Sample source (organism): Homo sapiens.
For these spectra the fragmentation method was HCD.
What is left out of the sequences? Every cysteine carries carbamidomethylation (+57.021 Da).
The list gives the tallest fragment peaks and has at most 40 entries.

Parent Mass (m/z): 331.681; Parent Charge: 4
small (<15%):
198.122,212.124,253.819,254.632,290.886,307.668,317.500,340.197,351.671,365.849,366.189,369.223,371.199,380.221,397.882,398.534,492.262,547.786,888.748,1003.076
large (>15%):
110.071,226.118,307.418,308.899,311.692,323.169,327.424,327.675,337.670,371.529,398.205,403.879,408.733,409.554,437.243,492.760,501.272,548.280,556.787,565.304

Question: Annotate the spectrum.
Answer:
110.07 imm(H)
198.12 PQ-CO internal
226.12 PQ internal
253.82 y6+++
307.42 y11++++
307.67 y11++++ isotope
311.69 y5++
323.17 b3
327.42 p-NH3++++
327.68 p-NH3++++ isotope
351.67 b7++
369.22 y3
380.22 y6++
408.73 y7++
409.55 y11+++
437.24 y8++
492.76 y9-NH3++
501.27 y9++
556.79 y10-NH3++
565.30 y10++

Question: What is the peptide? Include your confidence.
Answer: PPQQGGHPRPPR
Est. probability: 99%